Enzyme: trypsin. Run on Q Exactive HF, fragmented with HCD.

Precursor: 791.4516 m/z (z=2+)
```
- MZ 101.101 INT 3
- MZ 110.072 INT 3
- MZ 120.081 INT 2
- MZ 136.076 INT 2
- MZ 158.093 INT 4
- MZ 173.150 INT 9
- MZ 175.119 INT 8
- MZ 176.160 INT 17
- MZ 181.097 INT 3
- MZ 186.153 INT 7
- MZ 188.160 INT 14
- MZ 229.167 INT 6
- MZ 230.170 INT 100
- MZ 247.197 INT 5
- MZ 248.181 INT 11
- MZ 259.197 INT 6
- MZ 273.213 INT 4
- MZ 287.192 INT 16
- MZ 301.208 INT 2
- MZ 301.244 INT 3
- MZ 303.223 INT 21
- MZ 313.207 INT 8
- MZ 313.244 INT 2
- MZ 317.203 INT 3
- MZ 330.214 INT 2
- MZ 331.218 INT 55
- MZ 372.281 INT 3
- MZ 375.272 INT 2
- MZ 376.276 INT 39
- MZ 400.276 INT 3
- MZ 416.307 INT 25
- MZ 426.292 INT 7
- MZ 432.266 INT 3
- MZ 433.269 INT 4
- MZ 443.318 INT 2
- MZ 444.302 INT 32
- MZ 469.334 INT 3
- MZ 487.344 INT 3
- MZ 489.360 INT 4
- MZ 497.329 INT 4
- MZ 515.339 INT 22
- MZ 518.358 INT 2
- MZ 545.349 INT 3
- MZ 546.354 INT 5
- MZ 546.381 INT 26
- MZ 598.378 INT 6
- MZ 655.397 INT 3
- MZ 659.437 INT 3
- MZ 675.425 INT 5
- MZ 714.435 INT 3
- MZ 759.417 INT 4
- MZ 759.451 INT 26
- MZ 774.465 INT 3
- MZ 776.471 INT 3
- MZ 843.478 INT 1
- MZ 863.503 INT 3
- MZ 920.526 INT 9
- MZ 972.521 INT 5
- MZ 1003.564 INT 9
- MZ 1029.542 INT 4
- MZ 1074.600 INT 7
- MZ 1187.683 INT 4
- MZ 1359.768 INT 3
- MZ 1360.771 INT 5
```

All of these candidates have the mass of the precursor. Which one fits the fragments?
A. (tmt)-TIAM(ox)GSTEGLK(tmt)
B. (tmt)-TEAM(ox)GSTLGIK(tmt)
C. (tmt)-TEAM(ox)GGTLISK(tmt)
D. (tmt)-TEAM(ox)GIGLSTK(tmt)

(A)

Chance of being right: 99%
What each peak is: [(230.170, "whole tag"), (303.223, "a1"), (331.218, "b1"), (376.276, "y1"), (416.307, "a2"), (426.292, "b2-H2O"), (444.302, "b2"), (487.344, "a3"), (489.360, "y2"), (497.329, "b3-H2O"), (515.339, "b3"), (546.381, "y3"), (598.378, "b4-CH4SO"), (655.397, "b5-CH4SO"), (675.425, "y4"), (759.451, "y5-NH3"), (776.471, "y5"), (843.478, "b7-CH4SO"), (863.503, "y6"), (920.526, "y7"), (972.521, "b8-CH4SO"), (1003.564, "y8-CH4SO"), (1029.542, "b9-CH4SO"), (1074.600, "y9-CH4SO"), (1187.683, "y10-CH4SO")]